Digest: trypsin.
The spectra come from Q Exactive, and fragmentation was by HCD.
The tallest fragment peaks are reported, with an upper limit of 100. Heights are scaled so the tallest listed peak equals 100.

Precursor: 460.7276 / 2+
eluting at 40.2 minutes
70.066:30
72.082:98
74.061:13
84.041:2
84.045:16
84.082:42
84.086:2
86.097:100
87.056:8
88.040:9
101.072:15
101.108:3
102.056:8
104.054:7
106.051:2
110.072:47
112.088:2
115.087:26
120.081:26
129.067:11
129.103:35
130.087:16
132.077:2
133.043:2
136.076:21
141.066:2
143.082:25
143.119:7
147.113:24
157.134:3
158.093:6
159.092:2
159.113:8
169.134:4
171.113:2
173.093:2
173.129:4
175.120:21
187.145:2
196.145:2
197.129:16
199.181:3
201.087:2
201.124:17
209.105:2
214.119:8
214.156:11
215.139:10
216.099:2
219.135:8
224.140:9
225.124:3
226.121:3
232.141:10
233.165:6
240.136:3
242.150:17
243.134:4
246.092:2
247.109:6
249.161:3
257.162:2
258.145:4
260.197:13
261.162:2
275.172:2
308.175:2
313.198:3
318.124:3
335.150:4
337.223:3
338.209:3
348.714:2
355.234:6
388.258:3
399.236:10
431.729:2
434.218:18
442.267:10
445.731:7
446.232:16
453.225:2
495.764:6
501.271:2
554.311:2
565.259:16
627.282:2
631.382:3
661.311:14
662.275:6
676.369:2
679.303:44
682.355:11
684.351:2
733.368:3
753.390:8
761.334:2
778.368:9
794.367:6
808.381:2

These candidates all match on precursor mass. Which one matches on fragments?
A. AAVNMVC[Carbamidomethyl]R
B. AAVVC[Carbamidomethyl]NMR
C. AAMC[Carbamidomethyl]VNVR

AAVNMVC[Carbamidomethyl]R, candidate A. Ion types: b and y; matched: 8 for A, 5 for B and 3 for C.

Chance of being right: 99%
Ions assigned: 72.082 = imm V; 87.056 = imm N; 104.054 = imm M; 112.088 = imm R-NH3; 115.087 = a2; 133.043 = imm C(cam); 143.082 = b2; 158.093 = y1-NH3; 175.120 = y1; 214.156 = a3; 224.140 = b3-H2O; 242.150 = b3; 318.124 = y2-NH3; 335.150 = y2; 434.218 = y3; 565.259 = y4; 662.275 = y5-NH3; 679.303 = y5; 778.368 = y6
Probably co-isolated: RIEPADAHVLQK, 3+, precursor 459.59. Ions: 147.113 = y1; 275.172 = y2; 388.258 = y3; 399.236 = b3; 682.355 = b6; 753.390 = b7